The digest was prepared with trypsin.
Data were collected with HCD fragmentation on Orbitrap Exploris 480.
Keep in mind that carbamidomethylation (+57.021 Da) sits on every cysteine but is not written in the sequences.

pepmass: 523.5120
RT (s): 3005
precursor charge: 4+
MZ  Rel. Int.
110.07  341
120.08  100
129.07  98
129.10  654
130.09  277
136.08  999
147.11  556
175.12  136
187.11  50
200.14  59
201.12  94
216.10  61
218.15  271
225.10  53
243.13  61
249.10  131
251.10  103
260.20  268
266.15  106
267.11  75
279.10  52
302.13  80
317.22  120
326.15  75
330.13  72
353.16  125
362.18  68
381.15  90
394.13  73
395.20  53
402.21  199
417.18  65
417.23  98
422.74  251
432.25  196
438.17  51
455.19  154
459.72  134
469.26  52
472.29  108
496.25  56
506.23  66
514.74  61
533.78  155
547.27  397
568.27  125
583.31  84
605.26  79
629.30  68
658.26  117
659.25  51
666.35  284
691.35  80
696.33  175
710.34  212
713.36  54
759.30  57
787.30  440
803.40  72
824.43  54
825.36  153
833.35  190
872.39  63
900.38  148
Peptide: TSHEIQKIEVTDYDDVAK
How sure: 99%
Monoisotopic mass: 2090.0168 Da
Intensity explained: 60%
Bond coverage: 15 of 17
Measured neutral mass: 2090.019 Da
Peak annotations:
mz,ion
136.08,Y immonium
129.10,y1-H2O
147.11,y1
547.27,y5
110.07,H immonium
130.09,y1-NH3
218.15,y2
710.34,y6
432.25,y4
696.33,b6
533.78,b9^2
455.19,b4
825.36,y7
249.10,internal HE-H2O
568.27,b5
317.22,y3
251.10,internal DY-CO
201.12,y2-NH3
583.31,b10^2
691.35,b12^2
326.15,b3
267.11,internal HE
394.13,internal DYD
330.13,internal DDV
243.13,internal EI
200.14,y2-H2O
824.43,b7
225.10,internal SH
279.10,internal DY
469.26,b8^2